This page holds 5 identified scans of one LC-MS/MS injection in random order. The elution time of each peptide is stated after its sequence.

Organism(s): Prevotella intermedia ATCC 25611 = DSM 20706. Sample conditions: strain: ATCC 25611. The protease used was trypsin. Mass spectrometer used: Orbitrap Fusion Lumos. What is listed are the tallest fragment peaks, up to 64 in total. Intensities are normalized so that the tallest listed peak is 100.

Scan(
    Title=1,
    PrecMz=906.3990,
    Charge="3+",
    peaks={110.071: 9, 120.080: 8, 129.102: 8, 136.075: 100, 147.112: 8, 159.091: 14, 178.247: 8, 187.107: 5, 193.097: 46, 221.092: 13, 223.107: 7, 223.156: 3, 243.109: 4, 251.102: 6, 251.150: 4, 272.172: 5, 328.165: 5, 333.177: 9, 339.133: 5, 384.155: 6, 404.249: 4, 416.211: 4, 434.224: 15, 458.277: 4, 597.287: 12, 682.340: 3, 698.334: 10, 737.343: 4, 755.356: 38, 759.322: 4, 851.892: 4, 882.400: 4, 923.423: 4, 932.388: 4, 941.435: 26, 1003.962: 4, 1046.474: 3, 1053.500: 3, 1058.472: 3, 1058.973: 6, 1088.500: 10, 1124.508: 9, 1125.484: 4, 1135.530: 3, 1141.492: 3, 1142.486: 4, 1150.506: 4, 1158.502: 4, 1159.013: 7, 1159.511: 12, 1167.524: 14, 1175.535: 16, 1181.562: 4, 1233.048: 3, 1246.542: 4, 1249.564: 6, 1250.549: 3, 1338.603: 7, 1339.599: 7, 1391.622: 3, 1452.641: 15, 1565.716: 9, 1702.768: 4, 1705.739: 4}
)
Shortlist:
  GYYSNQNTSHINYSFWGTYTGEK [very strong, 99%]
Explained peaks: {"110.071": "imm. H", "120.080": "imm. F", "129.102": "y1-H2O", "136.075": "imm. Y", "147.112": "y1", "159.091": "imm. W", "193.097": "a2", "221.092": "b2", "223.107": "internal YS-CO", "223.156": "internal HI-CO", "243.109": "internal NQ", "251.102": "internal YS", "251.150": "internal HI", "333.177": "y3", "384.155": "b3", "416.211": "y4-H2O", "434.224": "y4", "597.287": "y5", "698.334": "y6", "737.343": "y7-H2O", "755.356": "y7", "851.892": "y14²⁺", "923.423": "y8-H2O", "941.435": "y8", "1058.472": "y18-NH3²⁺", "1058.973": "y18-NH3²⁺ 13C", "1088.500": "y9", "1142.486": "b19²⁺", "1158.502": "y10-NH3", "1159.013": "y20-NH3²⁺", "1159.511": "y20-NH3²⁺ 13C", "1167.524": "y20²⁺", "1175.535": "y10", "1338.603": "y11", "1339.599": "y11 13C", "1452.641": "y12", "1565.716": "y13", "1702.768": "y14"}
Eluted at 40.3 min

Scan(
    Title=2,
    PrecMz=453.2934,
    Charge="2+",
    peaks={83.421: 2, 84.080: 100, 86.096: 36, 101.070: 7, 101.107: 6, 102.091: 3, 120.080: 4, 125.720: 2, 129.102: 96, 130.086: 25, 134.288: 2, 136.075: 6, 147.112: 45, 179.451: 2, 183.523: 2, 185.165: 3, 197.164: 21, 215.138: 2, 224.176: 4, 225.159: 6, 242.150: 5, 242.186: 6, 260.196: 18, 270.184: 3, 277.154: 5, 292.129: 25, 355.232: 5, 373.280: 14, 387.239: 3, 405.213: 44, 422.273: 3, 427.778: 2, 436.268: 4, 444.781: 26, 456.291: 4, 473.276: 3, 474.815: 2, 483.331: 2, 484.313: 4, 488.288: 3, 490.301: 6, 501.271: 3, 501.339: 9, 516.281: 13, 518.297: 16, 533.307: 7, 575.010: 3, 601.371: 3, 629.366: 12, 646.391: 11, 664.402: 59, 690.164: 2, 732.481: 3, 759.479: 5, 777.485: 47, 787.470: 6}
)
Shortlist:
  KLYQLLK [strong, 85%]
  KIYQILK [very weak, 15%]
Explained peaks, assuming the first: {"84.080": "imm. K-NH3", "86.096": "imm. L/I", "101.070": "imm. Q", "101.107": "a1", "129.102": "y1-H2O", "130.086": "y1-NH3", "136.075": "imm. Y", "147.112": "y1", "224.176": "b2-H2O", "225.159": "b2-NH3", "242.150": "internal QL", "242.186": "b2", "260.196": "y2", "277.154": "internal LY", "292.129": "internal YQ", "355.232": "internal QLL", "373.280": "y3", "387.239": "b3-H2O", "405.213": "internal LYQ", "444.781": "prec-NH3²⁺", "483.331": "y4-H2O", "484.313": "y4-NH3", "501.339": "y4", "516.281": "b4-NH3", "518.297": "internal LYQL", "533.307": "b4", "629.366": "b5-NH3", "646.391": "b5", "664.402": "y5", "759.479": "b6", "777.485": "y6"}
Eluted at 28.4 min

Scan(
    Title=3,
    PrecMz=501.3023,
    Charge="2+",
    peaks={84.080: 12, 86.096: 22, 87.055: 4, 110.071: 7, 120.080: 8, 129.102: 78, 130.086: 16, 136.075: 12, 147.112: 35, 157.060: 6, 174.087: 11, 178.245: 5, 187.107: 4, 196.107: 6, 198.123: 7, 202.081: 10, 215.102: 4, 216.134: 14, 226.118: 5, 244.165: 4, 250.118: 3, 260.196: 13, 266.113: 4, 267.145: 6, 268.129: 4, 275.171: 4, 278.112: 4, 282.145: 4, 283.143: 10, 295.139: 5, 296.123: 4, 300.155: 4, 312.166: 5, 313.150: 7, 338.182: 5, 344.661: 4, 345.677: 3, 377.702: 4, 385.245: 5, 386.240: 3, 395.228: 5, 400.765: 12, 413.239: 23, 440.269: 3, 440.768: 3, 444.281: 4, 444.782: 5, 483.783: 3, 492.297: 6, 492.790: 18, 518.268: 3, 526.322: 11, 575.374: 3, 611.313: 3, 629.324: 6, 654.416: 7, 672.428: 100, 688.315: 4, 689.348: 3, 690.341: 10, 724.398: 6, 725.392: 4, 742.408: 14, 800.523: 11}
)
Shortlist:
  NSKPTTLIK [very strong, 99%]
Explained peaks: {"84.080": "imm. K-NH3", "86.096": "imm. L/I", "87.055": "a1", "129.102": "y1-H2O", "130.086": "y1-NH3", "147.112": "y1", "174.087": "a2", "198.123": "internal SK-H2O", "202.081": "b2", "216.134": "internal SK", "260.196": "y2", "282.145": "internal PTT-H2O", "300.155": "internal PTT", "312.166": "b3-H2O", "313.150": "b3-NH3", "400.765": "y7²⁺", "413.239": "internal PTTL", "444.281": "y8²⁺", "492.297": "prec-H2O²⁺", "492.790": "prec-NH3²⁺", "526.322": "internal PTTLI", "575.374": "y5", "611.313": "b6-H2O", "629.324": "b6", "654.416": "y6-H2O", "672.428": "y6", "724.398": "b7-H2O", "742.408": "b7", "800.523": "y7"}
Eluted at 21.7 min

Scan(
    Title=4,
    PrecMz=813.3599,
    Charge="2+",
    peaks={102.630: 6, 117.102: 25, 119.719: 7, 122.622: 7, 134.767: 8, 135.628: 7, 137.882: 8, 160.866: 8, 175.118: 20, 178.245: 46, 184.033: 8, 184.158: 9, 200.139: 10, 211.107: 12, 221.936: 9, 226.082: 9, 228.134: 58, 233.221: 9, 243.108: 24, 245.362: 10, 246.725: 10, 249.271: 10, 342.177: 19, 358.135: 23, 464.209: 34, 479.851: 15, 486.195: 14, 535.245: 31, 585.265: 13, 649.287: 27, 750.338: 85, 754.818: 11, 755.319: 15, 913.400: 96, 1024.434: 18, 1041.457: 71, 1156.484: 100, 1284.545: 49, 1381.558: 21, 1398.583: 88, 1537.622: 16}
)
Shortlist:
  VQNQDQYTNASSDR [very strong, 99%]
Explained peaks: {"175.118": "y1", "200.139": "a2", "211.107": "b2-NH3", "228.134": "b2", "243.108": "internal QN", "342.177": "b3", "358.135": "internal NQD", "464.209": "y4", "486.195": "internal QNQD", "535.245": "y5", "585.265": "b5", "649.287": "y6", "750.338": "y7", "754.818": "y13-H2O²⁺", "755.319": "y13-NH3²⁺", "913.400": "y8", "1024.434": "y9-NH3", "1041.457": "y9", "1156.484": "y10", "1284.545": "y11", "1381.558": "y12-NH3", "1398.583": "y12"}
Eluted at 21.0 min

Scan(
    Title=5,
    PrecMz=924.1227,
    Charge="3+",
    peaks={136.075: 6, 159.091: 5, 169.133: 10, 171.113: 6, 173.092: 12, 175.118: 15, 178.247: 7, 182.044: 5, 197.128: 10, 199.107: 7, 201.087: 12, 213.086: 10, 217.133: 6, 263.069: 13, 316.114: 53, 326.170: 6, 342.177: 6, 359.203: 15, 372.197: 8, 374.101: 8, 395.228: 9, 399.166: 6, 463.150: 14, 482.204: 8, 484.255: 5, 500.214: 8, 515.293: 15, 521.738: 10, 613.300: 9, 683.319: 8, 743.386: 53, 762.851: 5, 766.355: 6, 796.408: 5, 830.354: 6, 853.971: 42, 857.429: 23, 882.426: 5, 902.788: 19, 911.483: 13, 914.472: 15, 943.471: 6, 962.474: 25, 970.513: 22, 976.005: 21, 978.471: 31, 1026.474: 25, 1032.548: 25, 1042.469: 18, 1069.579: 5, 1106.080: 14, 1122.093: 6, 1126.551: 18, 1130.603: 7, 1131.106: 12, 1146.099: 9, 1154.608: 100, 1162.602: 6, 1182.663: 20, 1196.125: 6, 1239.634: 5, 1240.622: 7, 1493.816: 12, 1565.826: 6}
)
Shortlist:
  AEDM[+15.9949]PFLEDGRPVDLVLNPMGVPSR [very strong, 99%]
Explained peaks: {"169.133": "internal PV-CO", "173.092": "a2", "175.118": "y1", "197.128": "internal PV", "201.087": "b2", "263.069": "internal DM[+15.9949]", "316.114": "b3", "342.177": "y3-NH3", "359.203": "y3", "372.197": "y7²⁺", "463.150": "b4", "515.293": "y5", "743.386": "y7", "853.971": "y16²⁺", "857.429": "y8", "902.788": "prec-CH4SO³⁺", "911.483": "y17²⁺", "970.513": "y9", "976.005": "y18²⁺", "1032.548": "y19²⁺", "1069.579": "y10", "1106.080": "y20²⁺", "1146.099": "y21-NH3²⁺", "1154.608": "y21²⁺", "1182.663": "y11", "1493.816": "y14"}
Eluted at 50.9 min